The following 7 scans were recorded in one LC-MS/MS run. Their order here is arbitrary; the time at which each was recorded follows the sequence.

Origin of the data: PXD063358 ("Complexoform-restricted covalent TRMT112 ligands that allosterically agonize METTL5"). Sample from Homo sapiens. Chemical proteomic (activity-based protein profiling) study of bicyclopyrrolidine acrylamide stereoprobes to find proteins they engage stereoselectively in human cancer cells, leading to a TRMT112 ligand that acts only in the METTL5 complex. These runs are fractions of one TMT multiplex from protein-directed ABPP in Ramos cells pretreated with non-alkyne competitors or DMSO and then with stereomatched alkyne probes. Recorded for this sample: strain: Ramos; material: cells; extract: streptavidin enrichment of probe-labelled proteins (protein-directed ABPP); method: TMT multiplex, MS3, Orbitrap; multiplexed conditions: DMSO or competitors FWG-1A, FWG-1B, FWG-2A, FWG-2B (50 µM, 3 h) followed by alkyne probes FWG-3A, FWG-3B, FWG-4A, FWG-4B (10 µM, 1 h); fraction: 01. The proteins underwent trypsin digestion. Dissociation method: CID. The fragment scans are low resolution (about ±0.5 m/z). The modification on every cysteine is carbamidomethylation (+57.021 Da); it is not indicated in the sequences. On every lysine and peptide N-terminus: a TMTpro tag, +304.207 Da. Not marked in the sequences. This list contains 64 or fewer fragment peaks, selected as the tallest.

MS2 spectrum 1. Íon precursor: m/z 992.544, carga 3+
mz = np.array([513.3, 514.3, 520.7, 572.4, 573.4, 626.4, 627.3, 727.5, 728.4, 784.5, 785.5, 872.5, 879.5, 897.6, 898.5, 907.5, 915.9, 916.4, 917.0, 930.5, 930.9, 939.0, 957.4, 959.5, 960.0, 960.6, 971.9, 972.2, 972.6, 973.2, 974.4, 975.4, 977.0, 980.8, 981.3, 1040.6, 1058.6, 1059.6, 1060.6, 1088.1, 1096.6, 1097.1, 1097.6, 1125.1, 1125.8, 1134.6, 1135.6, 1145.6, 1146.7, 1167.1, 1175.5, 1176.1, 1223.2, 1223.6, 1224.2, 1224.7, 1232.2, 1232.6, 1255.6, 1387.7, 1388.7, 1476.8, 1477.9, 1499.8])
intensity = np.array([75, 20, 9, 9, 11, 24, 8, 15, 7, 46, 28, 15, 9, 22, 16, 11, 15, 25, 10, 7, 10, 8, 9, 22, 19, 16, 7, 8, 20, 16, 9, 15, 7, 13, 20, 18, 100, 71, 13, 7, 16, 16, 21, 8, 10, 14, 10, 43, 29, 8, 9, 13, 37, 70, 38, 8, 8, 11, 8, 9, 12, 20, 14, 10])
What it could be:
1. GPLQTASVSPSM(ox)PFSASLLGTLPIGAR (confidence 99%)
Annotated peaks: y_5 at 513.3; y_5 13C at 514.3; b_3 at 572.4; y_6 at 626.4; y_6 13C at 627.3; y_7 at 727.5; y_7 13C at 728.4; y_8 at 784.5; y_8 13C at 785.5; b_6 at 872.5; y_9-H2O at 879.5; y_9 at 897.6; y_18++ at 915.9; b_7 or y_19++ at 959.5; b_8 at 1058.6; b_8 13C at 1059.6; b_19++ at 1096.6; y_11 at 1097.6; b_20++ at 1125.1; b_9 at 1145.6; b_9 13C at 1146.7; b_21++ at 1176.1; b_22-H2O++ at 1223.6; b_22++ at 1232.2; y_13 at 1255.6; b_12 at 1476.8; b_12 13C at 1477.9; y_15 at 1499.8
Recorded at 142.8 min

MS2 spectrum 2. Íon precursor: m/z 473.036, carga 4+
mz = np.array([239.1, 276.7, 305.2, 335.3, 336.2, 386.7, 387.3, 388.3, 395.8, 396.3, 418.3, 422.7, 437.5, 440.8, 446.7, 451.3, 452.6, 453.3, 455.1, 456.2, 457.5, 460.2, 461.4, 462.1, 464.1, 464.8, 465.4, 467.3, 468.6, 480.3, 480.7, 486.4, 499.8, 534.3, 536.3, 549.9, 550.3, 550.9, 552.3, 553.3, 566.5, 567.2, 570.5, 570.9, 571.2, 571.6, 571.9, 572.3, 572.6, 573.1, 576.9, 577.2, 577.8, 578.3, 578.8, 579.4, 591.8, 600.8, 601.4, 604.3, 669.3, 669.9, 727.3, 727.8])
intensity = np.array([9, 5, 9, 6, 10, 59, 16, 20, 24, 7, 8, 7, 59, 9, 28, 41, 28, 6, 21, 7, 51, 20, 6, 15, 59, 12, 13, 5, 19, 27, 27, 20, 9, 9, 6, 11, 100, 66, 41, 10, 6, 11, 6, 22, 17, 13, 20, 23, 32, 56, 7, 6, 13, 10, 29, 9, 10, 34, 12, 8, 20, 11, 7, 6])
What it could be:
1. LWLRPETHTK (confidence 99%)
Annotated peaks: y_2++ at 276.7; b_1 at 418.3; b_4++ at 437.5; y_1 at 451.3; y_5++ at 460.2; y_2-H2O at 534.3; b_6++ at 550.3; y_2 at 552.3; y_2 13C at 553.3; b_7++ at 600.8; b_2 at 604.3; b_8++ at 669.3
Recorded at 42.6 min

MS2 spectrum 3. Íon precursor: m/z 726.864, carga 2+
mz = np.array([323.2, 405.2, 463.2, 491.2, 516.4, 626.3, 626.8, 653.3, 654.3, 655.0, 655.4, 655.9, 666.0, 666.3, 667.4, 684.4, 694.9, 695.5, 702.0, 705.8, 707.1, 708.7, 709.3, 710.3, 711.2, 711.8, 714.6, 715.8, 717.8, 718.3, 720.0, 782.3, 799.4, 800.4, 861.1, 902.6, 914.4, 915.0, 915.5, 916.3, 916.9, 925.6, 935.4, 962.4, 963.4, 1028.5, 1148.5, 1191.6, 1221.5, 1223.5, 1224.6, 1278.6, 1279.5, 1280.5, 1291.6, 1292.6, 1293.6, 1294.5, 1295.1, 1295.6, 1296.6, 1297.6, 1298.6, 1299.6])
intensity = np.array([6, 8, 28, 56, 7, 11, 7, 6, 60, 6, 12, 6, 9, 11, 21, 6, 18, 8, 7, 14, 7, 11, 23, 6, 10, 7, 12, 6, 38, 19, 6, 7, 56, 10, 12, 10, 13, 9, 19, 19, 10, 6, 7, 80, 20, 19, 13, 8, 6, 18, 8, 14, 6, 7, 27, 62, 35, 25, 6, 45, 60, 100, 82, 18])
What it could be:
1. WYPYNYSR (confidence 99%)
Annotated peaks: a_1 at 463.2; b_1 at 491.2; a_2 at 626.3; b_2 at 654.3; y_5-H2O at 684.4; p-H2O++ at 717.8; y_6-NH3 at 782.3; y_6 at 799.4; y_6 13C at 800.4; b_4 at 914.4; y_7 at 962.4; y_7 13C at 963.4; b_5 at 1028.5; b_6 at 1191.6; b_7 at 1278.6; b_7 13C at 1279.5
Recorded at 59.3 min

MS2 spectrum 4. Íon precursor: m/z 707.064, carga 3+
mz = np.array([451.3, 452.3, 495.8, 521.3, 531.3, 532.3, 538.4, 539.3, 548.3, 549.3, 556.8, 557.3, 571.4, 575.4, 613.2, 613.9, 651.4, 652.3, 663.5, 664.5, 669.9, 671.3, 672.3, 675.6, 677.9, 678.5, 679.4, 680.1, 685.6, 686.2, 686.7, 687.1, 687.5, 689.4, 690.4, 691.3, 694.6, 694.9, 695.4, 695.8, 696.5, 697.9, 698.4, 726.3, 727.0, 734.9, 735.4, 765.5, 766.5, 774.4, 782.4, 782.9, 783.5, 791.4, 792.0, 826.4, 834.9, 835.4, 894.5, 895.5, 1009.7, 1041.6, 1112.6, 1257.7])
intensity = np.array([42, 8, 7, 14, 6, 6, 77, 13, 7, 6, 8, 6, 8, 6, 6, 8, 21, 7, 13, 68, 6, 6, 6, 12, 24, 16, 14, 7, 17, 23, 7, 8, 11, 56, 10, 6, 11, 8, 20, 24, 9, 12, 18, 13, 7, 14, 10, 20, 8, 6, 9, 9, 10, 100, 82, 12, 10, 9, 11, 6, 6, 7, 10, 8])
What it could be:
1. GGIFSQFANQNLSK (confidence 99%)
Annotated peaks: y_1 at 451.3; y_1 13C at 452.3; b_7++ or y_2-NH3 at 521.3; y_2 at 538.4; y_2 13C at 539.3; b_8++ at 556.8; y_3 at 651.4; y_3 13C at 652.3; b_10++ or y_9++ at 677.9; b_11++ at 734.9; y_4 at 765.5; b_12-H2O++ at 782.4; b_12++ at 791.4; b_13++ at 834.9; b_6 at 894.5; b_6 13C at 895.5; b_7 at 1041.6; b_8 at 1112.6
Recorded at 96.5 min

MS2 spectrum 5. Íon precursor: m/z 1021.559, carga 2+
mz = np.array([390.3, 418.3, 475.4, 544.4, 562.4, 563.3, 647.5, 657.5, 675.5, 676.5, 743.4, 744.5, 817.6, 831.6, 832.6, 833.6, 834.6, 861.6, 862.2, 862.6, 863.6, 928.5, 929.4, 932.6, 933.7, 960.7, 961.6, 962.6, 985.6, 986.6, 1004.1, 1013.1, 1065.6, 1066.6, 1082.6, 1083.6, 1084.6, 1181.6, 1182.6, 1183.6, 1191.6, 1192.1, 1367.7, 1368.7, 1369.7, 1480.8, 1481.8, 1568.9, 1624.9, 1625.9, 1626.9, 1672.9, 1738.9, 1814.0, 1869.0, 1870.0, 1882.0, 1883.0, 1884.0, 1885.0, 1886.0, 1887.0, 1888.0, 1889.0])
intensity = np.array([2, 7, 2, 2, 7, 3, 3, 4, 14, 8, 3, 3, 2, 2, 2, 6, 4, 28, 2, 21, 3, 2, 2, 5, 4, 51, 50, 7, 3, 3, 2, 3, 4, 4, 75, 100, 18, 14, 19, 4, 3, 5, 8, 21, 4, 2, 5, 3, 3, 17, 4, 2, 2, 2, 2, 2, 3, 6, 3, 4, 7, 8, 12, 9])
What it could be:
1. LGSLWVPGGQGGSGNPVR (confidence 99%)
Annotated peaks: a_1 at 390.3; b_1 at 418.3; b_2 at 475.4; b_3-H2O at 544.4; b_3 at 562.4; b_3 13C at 563.3; a_4 at 647.5; b_4-H2O at 657.5; b_4 at 675.5; b_4 13C at 676.5; y_8 at 743.4; a_5 at 833.6; b_5 at 861.6; y_10 at 928.5; a_6 at 932.6; b_6 at 960.7; y_11 at 985.6; y_12-NH3 at 1065.6; y_12 at 1082.6; y_13 at 1181.6; y_14 at 1367.7; y_15 at 1480.8; y_17 at 1624.9
Recorded at 89.7 min

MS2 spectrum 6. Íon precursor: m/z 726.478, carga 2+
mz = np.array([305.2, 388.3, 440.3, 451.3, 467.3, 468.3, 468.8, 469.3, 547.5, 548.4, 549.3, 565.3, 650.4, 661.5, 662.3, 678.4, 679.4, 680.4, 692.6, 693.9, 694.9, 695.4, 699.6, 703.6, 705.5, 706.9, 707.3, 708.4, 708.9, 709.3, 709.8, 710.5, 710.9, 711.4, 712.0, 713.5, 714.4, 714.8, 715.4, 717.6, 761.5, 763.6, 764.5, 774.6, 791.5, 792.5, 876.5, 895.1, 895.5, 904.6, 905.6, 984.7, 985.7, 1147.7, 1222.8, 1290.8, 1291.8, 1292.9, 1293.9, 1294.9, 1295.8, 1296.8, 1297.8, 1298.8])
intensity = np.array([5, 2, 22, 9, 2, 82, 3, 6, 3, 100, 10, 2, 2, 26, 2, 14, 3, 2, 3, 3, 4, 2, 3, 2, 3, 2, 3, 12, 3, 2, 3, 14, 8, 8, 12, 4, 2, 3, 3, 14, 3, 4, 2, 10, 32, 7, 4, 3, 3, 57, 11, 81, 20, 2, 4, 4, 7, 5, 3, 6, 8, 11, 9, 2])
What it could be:
1. YPLLLPK (confidence 99%)
Annotated peaks: a_1 at 440.3; y_1 at 451.3; b_1 at 468.3; b_2-H2O at 547.5; y_2 at 548.4; y_2 13C at 549.3; b_2 at 565.3; a_3 at 650.4; y_3 at 661.5; b_3 at 678.4; b_3 13C at 679.4; p-H2O++ at 717.6; y_4 at 774.6; b_4 at 791.5; b_4 13C at 792.5; b_5 at 904.6; b_5 13C at 905.6; y_6 at 984.7; y_6 13C at 985.7
Recorded at 98.2 min

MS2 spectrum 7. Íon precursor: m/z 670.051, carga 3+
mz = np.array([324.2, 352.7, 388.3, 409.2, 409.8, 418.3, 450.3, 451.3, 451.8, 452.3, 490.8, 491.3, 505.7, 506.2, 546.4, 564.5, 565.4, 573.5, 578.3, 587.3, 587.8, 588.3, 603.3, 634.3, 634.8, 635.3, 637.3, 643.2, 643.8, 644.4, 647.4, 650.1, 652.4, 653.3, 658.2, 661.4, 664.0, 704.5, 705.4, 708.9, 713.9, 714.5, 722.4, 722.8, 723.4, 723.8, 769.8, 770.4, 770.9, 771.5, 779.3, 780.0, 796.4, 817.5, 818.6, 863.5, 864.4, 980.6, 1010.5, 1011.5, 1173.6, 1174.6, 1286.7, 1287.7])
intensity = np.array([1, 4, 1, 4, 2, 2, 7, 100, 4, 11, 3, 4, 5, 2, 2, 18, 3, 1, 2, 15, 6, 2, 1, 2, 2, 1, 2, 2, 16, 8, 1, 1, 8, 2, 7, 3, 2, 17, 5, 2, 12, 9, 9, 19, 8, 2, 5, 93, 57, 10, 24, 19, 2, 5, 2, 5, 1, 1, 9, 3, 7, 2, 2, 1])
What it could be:
1. WSDGLFYLGTIK (confidence 99%)
Annotated peaks: y_1 at 451.3; y_6-H2O++ at 490.8; b_1 at 491.3; b_6++ at 505.7; y_2 at 564.5; y_2 13C at 565.4; b_7++ at 587.3; b_8++ at 643.8; y_4-H2O at 704.5; y_4-H2O 13C at 705.4; b_10-H2O++ at 713.9; y_4 or a_4 at 722.4; b_10++ at 722.8; b_11-H2O++ at 770.4; b_11++ at 779.3; y_5-H2O at 817.5; b_5 at 863.5; b_5 13C at 864.4; b_6 at 1010.5; b_6 13C at 1011.5; b_7 at 1173.6; b_7 13C at 1174.6; b_8 at 1286.7; b_8 13C at 1287.7
Recorded at 139.7 min